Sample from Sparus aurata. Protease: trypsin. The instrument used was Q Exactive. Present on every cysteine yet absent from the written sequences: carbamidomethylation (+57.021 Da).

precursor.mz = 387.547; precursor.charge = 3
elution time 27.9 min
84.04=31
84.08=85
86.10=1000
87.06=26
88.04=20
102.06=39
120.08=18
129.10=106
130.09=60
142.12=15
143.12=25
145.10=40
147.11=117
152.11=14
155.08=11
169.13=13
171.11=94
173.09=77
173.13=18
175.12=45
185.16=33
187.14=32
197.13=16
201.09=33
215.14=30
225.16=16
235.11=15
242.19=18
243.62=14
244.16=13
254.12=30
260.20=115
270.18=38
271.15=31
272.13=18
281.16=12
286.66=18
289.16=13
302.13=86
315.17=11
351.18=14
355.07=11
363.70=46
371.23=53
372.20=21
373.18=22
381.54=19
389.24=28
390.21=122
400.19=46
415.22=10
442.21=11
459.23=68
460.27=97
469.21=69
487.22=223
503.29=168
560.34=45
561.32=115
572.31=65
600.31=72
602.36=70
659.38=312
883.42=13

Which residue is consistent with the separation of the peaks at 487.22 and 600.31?
Gap: 113.09 | Match: leucine or isoleucine (L/I) | Residue mass: 113.08

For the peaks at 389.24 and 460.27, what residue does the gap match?
Peak-to-peak difference 71.03; matches alanine (A), residue mass 71.04.

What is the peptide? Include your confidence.
NRESLTAEIK
Match confidence: firm
Other candidates: n/a

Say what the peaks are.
[(84.04, "imm E-H2O"), (84.08, "imm K-NH3"), (86.10, "imm L/I"), (87.06, "a1"), (102.06, "imm E"), (129.10, "y1-H2O"), (130.09, "y1-NH3"), (145.10, "int(TA-CO)"), (147.11, "y1"), (155.08, "int(TA-H2O)"), (173.09, "int(TA)"), (187.14, "int(LT-CO)"), (197.13, "int(LT-H2O)"), (201.09, "int(AE)"), (215.14, "int(LT)"), (235.11, "b4-H2O^2"), (242.19, "y2-H2O"), (254.12, "b2-NH3"), (260.20, "y2"), (271.15, "b2"), (281.16, "y5^2"), (302.13, "int(TAE)"), (351.18, "b6^2"), (371.23, "y3-H2O"), (372.20, "a3"), (373.18, "int(RES)"), (381.54, "precursor-H2O^3"), (389.24, "y3"), (400.19, "b3"), (415.22, "int(LTAE)"), (459.23, "a4"), (460.27, "y4"), (469.21, "b4-H2O"), (487.22, "b4"), (561.32, "y5"), (572.31, "a5"), (600.31, "b5"), (883.42, "b8-H2O")]

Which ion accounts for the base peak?
The peak at m/z 86.10 is imm L/I: the immonium ion of leucine or isoleucine.

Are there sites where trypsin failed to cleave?
1 in total, after R2.

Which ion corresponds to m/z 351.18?
m/z 351.18 is labelled b6^2, which refers to the first 6 residues (NRESLT), charge 2+.

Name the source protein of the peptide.
Glutathione S-transferase (Q6USB8), residues 122 to 131; the same sequence is also encoded elsewhere (other genes: 1).